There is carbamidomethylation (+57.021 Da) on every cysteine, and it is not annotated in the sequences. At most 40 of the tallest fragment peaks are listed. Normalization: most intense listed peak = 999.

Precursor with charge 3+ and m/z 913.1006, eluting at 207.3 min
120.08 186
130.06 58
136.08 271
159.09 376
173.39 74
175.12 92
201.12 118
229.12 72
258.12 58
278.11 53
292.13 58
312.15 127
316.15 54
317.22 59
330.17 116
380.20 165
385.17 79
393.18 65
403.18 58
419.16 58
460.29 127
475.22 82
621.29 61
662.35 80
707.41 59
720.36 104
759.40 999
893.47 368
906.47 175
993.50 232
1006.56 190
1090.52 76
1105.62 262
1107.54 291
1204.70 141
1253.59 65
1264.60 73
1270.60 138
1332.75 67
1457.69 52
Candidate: SDISFQNTGFLAWYNSFPSDATLR
Match probability: 0.90
Modifications: none | Elemental formula: C125H177N31O39 | Calculated monoisotopic mass: 2736.2820 Da | Precursor error: -0.7 ppm | Bond coverage: 10 of 23 | Measured neutral mass: 2736.280 Da
Interpreted peaks:
y7 759.40
immonium W 159.09
y10 1107.54
immonium Y 136.08
y9 993.50
immonium F 120.08
y8 906.47
y7^2 380.20
y11 1270.60
y4 460.29
internal IS 201.12
y1 175.12
y6 662.35
b4-H2O 385.17
y10-NH3 1090.52
y11-NH3 1253.59
b4 403.18
internal AW 258.12
b3 316.15
internal YN 278.11
Apparently also in the isolation window: DLTYQVVLGEYNLAVK, 2+, precursor 912.99. Ions: b2 229.12, y3 317.22, b3 330.17, b5 621.29, y6 707.41, b6 720.36, y8 893.47, y9 1006.56, y10 1105.62, y11 1204.70, y12 1332.75

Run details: The sample: organism: human gut microbiota; material: fecal microbes (stool). The digestion used trypsin. Instrument = Orbitrap Fusion; fragmentation = HCD.